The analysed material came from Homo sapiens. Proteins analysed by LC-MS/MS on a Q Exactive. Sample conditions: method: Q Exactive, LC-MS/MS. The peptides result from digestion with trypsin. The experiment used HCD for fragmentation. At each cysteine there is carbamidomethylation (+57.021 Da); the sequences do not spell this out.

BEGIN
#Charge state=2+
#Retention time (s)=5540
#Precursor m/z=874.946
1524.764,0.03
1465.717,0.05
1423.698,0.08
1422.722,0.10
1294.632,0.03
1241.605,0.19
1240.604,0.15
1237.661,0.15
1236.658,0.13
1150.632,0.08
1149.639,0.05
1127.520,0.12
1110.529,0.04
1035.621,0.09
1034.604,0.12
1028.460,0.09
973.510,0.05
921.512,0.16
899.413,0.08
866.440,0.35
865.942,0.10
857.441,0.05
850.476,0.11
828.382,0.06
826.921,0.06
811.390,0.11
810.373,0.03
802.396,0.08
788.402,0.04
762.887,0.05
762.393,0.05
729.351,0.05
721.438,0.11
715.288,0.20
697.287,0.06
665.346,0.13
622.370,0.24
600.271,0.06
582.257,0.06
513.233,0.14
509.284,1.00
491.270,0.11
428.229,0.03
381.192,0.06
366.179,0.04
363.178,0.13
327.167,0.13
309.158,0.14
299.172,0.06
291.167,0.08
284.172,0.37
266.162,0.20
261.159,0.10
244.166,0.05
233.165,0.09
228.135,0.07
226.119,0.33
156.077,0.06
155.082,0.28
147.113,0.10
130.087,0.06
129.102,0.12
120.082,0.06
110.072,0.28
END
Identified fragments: 110.07 immonium H, 129.10 y1-H2O, 130.09 y1-NH3, 147.11 y1, 155.08 b2, 226.12 b3, 266.16 y2-H2O, 284.17 y2, 299.17 a4, 309.16 b4-H2O, 327.17 b4, 363.18 int. PQH, 366.18 b5-H2O, 491.27 y4-H2O, 509.28 y4, 513.23 b6, 582.26 b7-H2O, 600.27 b7, 622.37 y5, 697.29 b8-H2O, 715.29 b8, 721.44 y6, 762.39 y14++, 810.37 b9-H2O, 828.38 b9, 850.48 y7, 865.94 parent-H2O++, 866.44 parent-NH3++, 899.41 b10, 921.51 y8, 1028.46 b11, 1034.60 y9, 1127.52 b12, 1149.64 y10, 1236.66 y11, 1237.66 y11 13C, 1240.60 b13, 1241.61 b13 13C, 1422.72 y13, 1465.72 b15
First choice: PGATGESDLAEVLPQHK [99%]
Formula: C75H121N21O27
Theoretical neutral mass: 1747.8741 Da
Bond coverage: 13 of 16
Protein's organism: Homo sapiens
Neutral mass: 1747.877 Da
Order taken from the database: P1-G2, G5-E6, P14-Q15